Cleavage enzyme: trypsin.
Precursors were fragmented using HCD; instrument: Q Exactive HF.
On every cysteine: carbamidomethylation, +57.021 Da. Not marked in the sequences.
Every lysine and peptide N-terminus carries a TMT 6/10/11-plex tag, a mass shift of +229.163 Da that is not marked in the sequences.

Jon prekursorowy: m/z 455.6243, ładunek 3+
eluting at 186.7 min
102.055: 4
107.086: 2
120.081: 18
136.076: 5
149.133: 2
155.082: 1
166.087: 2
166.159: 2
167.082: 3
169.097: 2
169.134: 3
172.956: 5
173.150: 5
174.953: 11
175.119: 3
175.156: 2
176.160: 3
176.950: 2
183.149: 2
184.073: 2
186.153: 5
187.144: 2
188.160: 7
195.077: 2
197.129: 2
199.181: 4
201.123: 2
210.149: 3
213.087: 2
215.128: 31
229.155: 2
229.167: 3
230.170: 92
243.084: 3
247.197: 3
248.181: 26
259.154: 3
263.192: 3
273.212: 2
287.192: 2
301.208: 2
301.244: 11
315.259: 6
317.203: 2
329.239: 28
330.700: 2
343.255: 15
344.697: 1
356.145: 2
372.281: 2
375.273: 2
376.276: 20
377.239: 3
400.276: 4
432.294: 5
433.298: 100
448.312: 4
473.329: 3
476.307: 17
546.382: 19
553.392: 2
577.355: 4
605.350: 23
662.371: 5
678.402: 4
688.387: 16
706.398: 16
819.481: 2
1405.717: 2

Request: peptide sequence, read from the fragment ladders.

A precursor at m/z 455.6243 with charge 3+ means a neutral mass of 1363.851 Da.

y series from the C-terminal end, starting value H2O + H+ (19.018):
y1 376.276: +357.258 = K(+229.16)
y2 433.298: +57.022 = G
y3 546.382: +113.084 = L/I
Interval from the last y ion to the full peptide (MH+): 818.48 = a gap, not read here

The b-ion series, read from the N-terminus, with a start of 1.007 (one proton):
b1 329.239: +328.232 = V with the terminal +229.16
b2 476.307: +147.068 = F
b3 605.350: +129.043 = E
b4 706.398: +101.048 = T
b5 819.481: +113.083 = L/I
The last b ion falls 527.37 short of MH+ minus water, which corresponds to a gap, not read here

Answer: the peptide is VFETLIGK, with calculated mass 1363.848 Da. Note that the steps do not separate L from I.

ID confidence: 0.99
Peak labels: [(376.276, "y1"), (433.298, "y2"), (546.382, "y3"), (329.239, "b1"), (476.307, "b2"), (605.350, "b3"), (706.398, "b4"), (819.481, "b5"), (688.387, "b4-H2O"), (301.244, "a1"), (448.312, "a2"), (577.355, "a3"), (678.402, "a4"), (102.055, "imm(E)"), (120.081, "imm(F)"), (230.170, "cleaved tag")]